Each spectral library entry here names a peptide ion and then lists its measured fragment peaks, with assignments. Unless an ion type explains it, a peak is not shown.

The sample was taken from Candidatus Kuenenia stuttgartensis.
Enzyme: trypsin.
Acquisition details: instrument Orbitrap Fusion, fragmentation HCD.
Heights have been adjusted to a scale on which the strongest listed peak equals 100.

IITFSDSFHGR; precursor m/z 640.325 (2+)
{1166.564, 5} y10
{1053.480, 100} y9
{1036.457, 4} y9-NH3
{1035.471, 5} y9-H2O
{952.432, 35} y8
{934.422, 1} y8-H2O
{805.363, 49} y7
{788.334, 1} y7-NH3
{787.352, 2} y7-H2O
{718.331, 14} y6
{631.323, 2} prec-H2O 2+
{603.303, 25} y5
{583.786, 4} y10 2+
{574.781, 3} y10-H2O 2+
{527.244, 15} y9 2+
{518.238, 5} y9-H2O 2+
{516.270, 4} y4
{476.719, 7} y8 2+
{467.714, 1} y8-H2O 2+
{457.283, 1} b4-H2O
{451.185, 1} int TFSD
{403.185, 5} y7 2+
{369.201, 6} y3
{352.175, 2} y3-NH3
{336.157, 1} int TFS
{328.225, 7} b3
{310.214, 6} b3-H2O
{249.125, 6} int TF
{232.142, 7} y2
{227.177, 23} b2
{221.130, 16} int TF-CO
{215.140, 4} int IT
{199.182, 52} a2
{187.145, 2} int IT-CO
{175.120, 2} y1
{120.081, 3} imm. F
How sure: high

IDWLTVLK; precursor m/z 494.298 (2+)
{874.508, 100} y7
{856.497, 9} y7-H2O
{759.480, 96} y6
{573.400, 44} y5
{516.248, 13} int DWLT
{500.289, 8} int WLTV
{460.315, 53} y4
{415.199, 21} b3
{401.220, 18} int WLT
{383.210, 15} int WLT-H2O
{371.730, 15} y6-NH3 2+
{359.267, 24} y3
{314.209, 11} int LTV
{302.115, 23} int DW
{300.172, 12} int WL
{296.198, 15} int LTV-H2O
{274.120, 8} int DW-CO
{272.177, 12} int WL-CO
{260.198, 36} y2
{242.188, 5} y2-H2O
{229.119, 38} b2
{201.125, 61} a2
{159.093, 62} imm. W
{147.114, 19} y1
{130.087, 7} y1-NH3
{129.103, 9} y1-H2O
How sure: high

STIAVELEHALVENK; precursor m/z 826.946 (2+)
{1464.813, 7} y13
{1392.744, 23} b13
{1351.728, 61} y12
{1280.690, 67} y11
{1263.703, 30} b12
{1181.622, 100} y10
{1164.635, 34} b11
{1163.611, 18} y10-H2O
{1052.581, 52} y9
{1051.547, 38} b10
{980.510, 15} b9
{939.495, 43} y8
{921.477, 15} y8-H2O
{817.946, 8} prec-H2O 2+
{810.451, 53} y7
{732.910, 28} y13 2+
{676.368, 37} y12 2+
{673.391, 31} y6
{640.849, 23} y11 2+
{602.354, 21} y5
{601.322, 12} b6
{591.315, 12} y10 2+
{583.312, 9} b6-H2O
{489.269, 29} y4
{472.279, 15} b5
{454.268, 14} b5-H2O
{451.232, 8} int LEHA
{444.284, 7} a5
{413.241, 8} int IAVE
{390.200, 29} y3
{373.210, 89} b4
{372.190, 28} y3-H2O
{355.199, 15} b4-H2O
{345.215, 7} a4
{302.173, 50} b3
{300.157, 8} int AVE
{284.198, 9} int IAV
{284.162, 85} b3-H2O
{261.157, 51} y2
{244.131, 12} y2-NH3
{189.088, 29} b2
{185.130, 11} int IA
{161.093, 7} a2
{147.114, 14} y1
{129.103, 23} y1-H2O
How sure: high

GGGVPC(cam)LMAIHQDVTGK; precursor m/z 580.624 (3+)
{1212.647, 31} y11
{1099.562, 43} y10
{968.522, 36} y9
{897.484, 23} y8
{784.399, 57} y7
{735.369, 92} y13 2+
{686.843, 28} y12 2+
{647.340, 25} y6
{606.827, 14} y11 2+
{305.184, 29} y3
{271.141, 22} b4
{243.146, 100} a4
{204.135, 19} y2
{172.073, 34} b3
{147.114, 20} y1
{129.103, 65} y1-H2O
How sure: high

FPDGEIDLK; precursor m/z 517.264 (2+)
{886.457, 42} y8
{868.445, 3} y8-H2O
{789.404, 79} y7
{774.335, 22} b7
{771.393, 3} y7-H2O
{674.376, 38} y6
{627.266, 43} int PDGEID
{617.354, 3} y5
{546.223, 5} b5
{512.238, 7} int PDGEI
{488.311, 10} y4
{443.732, 100} y8 2+
{434.727, 7} y8-H2O 2+
{415.185, 6} int DGEI
{399.153, 15} int PDGE
{375.226, 11} y3
{360.157, 4} b3
{358.163, 3} int EID
{302.100, 7} int DGE
{270.110, 4} int PDG
{260.198, 73} y2
{245.130, 9} b2
{242.188, 8} y2-H2O
{229.120, 4} int ID
{217.135, 21} a2
{213.088, 18} int PD
{201.125, 4} int ID-CO
{185.093, 7} int PD-CO
{147.114, 27} y1
{130.087, 9} y1-NH3
{129.103, 27} y1-H2O
{120.082, 67} imm. F
How sure: high